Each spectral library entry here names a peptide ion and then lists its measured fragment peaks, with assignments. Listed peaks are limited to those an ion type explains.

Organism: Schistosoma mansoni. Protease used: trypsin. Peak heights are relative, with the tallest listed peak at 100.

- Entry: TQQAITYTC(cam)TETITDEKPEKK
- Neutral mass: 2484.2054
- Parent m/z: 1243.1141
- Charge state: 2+
peak_mz, I(rel), Ion
172.108, 3, internal QA-CO
200.102, 18, internal QA
202.119, 7, a2
213.087, 4, b2-NH3
230.113, 43, b2
257.125, 5, internal QQ
275.208, 10, y2
313.187, 11, internal QAI
340.164, 7, b3-H2O
355.197, 24, internal EKP
358.171, 38, b3
411.196, 6, b4-H2O
412.181, 11, b4-NH3
429.209, 75, b4
501.303, 60, y4
629.396, 26, y5
758.438, 28, y6
974.512, 13, y8
1679.809, 17, y14
1842.864, 16, y15
1943.912, 100, y16
Confidence: almost certain, 99%

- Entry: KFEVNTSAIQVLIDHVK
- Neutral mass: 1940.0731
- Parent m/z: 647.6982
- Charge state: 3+
peak_mz, I(rel), Ion
147.113, 35, y1
246.182, 10, y2
341.218, 12, internal IQV
352.162, 16, internal DHV
366.177, 28, internal IDH
383.240, 42, y3
405.213, 8, b3
465.245, 19, internal IDHV
479.264, 25, internal LIDH
498.267, 45, y4
504.283, 18, b4
601.295, 11, b5-NH3
611.351, 57, y5
618.327, 14, b5
701.359, 14, b6-H2O
706.416, 9, y6-H2O
719.364, 19, b6
724.437, 65, y6
788.394, 33, b7-H2O
806.410, 15, b7
823.501, 54, y7
849.443, 20, a8
859.426, 23, b8-H2O
877.439, 100, b8
933.549, 9, y8-H2O
934.540, 36, y8-NH3
951.568, 21, y8
990.528, 29, b9
1118.584, 11, b10
Confidence: almost certain, 99%

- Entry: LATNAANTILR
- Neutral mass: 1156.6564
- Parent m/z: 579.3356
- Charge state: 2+
peak_mz, I(rel), Ion
86.097, 100, Imm-L/I
87.055, 7, Imm-N
112.087, 4, Imm-R-NH3
157.133, 35, a2
173.092, 6, internal AT
175.119, 38, y1
185.128, 29, b2
197.128, 4, internal TI-H2O
198.087, 5, internal TN-H2O
215.138, 5, internal TI
216.098, 18, internal TN
268.165, 4, b3-H2O
269.123, 8, internal ATN-H2O
271.176, 5, y2-NH3
286.176, 3, b3
287.135, 15, internal ATN
288.202, 8, y2
311.172, 2, internal NTI-H2O
329.182, 3, internal NTI
358.172, 6, internal ATNA
371.166, 6, internal NAAN
382.208, 4, b4-H2O
383.194, 4, b4-NH3
400.221, 2, b4
401.286, 7, y3
502.334, 10, y4
599.352, 7, y5-NH3
616.377, 34, y5
687.414, 56, y6
741.426, 2, y7-NH3
758.451, 43, y7
855.470, 6, y8-NH3
872.492, 32, y8
973.540, 29, y9
1027.553, 3, y10-NH3
1044.580, 11, y10
Confidence: almost certain, 99%

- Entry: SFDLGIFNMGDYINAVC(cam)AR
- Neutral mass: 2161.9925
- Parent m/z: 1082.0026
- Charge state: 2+
peak_mz, I(rel), Ion
171.113, 3, internal LG
175.119, 12, y1
201.123, 6, internal DL-CO
204.080, 1, internal C(cam)A-CO
207.112, 19, a2
228.133, 1, internal IN
229.117, 6, internal DL
232.073, 1, internal C(cam)A
235.107, 12, b2
246.156, 3, y2
249.159, 2, internal YI-CO
262.118, 4, internal FN
263.102, 5, internal FD
277.154, 3, internal YI
284.196, 3, internal LGI
285.156, 1, internal NAV
286.140, 9, internal DLG
332.120, 2, b3-H2O
350.134, 28, b3
389.156, 7, y3-NH3
406.187, 15, y3
418.141, 1, internal NMGD
433.206, 2, internal FDLG
445.203, 2, b4-H2O
462.237, 1, internal YINA
463.220, 4, b4
488.228, 1, y4-NH3
492.243, 4, a5
502.230, 15, b5-H2O
505.254, 8, y4
520.243, 11, b5
576.292, 11, y5
615.310, 2, b6-H2O
633.326, 1, b6
673.307, 3, y6-NH3
690.334, 27, y6
803.419, 12, y7
966.481, 59, y8
1063.486, 2, y9-H2O
1121.491, 2, y10-NH3
1138.532, 61, y10
1269.566, 40, y11
1366.583, 10, y12-NH3
1383.614, 44, y12
1513.665, 4, y13-NH3
1530.675, 100, y13
1643.757, 13, y14
1700.784, 22, y15
Confidence: almost certain, 99%